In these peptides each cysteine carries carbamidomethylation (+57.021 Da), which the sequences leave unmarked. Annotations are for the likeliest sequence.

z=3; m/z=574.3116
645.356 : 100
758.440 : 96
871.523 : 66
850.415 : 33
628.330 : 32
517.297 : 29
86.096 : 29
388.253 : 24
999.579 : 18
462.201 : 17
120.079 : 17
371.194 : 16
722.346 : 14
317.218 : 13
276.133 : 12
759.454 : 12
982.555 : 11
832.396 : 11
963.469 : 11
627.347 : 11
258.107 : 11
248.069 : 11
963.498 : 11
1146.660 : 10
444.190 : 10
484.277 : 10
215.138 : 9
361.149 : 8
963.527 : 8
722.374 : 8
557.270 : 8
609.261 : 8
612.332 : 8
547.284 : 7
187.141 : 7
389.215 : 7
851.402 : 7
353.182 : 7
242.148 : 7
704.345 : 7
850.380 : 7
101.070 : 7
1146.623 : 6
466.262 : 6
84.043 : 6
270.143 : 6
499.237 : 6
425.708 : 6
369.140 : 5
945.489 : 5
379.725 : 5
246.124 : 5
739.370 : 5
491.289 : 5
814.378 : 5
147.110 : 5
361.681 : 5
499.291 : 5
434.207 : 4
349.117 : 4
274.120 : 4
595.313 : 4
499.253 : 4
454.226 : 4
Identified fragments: {"y1": 147.110, "y3": 317.218, "y4": 388.253, "y5": 517.297, "y6": 645.356, "y7": 758.440, "y7++": 379.725, "y8": 871.523, "y9": 999.579, "y10": 1146.660, "b2": 215.138, "b4": 462.201, "b6": 722.346, "b7": 850.415, "b8": 963.498, "y5-H2O": 499.291, "y6-H2O": 627.347, "y6-NH3": 628.330, "y9-NH3": 982.555, "y9-H2O++": 491.289, "b4-H2O": 444.190, "b5-H2O": 557.270, "b6-H2O": 704.345, "b7-H2O": 832.396, "b8-H2O": 945.489, "a2": 187.141, "a4": 434.207, "internal QL": 242.148, "internal CI-CO": 246.124, "internal SC": 248.069, "internal QE": 258.107, "internal CI": 274.120, "internal FQ": 276.133, "internal TSC": 349.117, "internal LQE-H2O": 353.182, "internal LQE": 371.194, "internal IFQ": 389.215, "internal LLQE": 484.277, "Imm-E-H2O": 84.043, "Imm-L/I": 86.096, "Imm-Q": 101.070, "Imm-F": 120.079}
Sequences that fit:
  ITSCIFQLLQEAGIK (almost certain)
Formula: C77H129N19O23S
Share of listed intensity explained: 83%
Cleavages seen: 11 of 14
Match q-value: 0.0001
Organism: Homo sapiens
Precursor neutral mass: 1719.913 Da

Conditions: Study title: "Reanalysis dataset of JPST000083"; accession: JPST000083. The material is from Homo sapiens. iPSC protein digest analysed without prefractionation on a two-meter monolithic silica C18 capillary column coupled to a TripleTOF 5600; data searched with ProteinPilot, X!Tandem and Comet against UniProt/Swiss-Prot human. The sample: strain: 414C2 induced pluripotent stem cell line; material: cells. The proteins were cleaved with trypsin. Which instrument? TripleTOF 5600.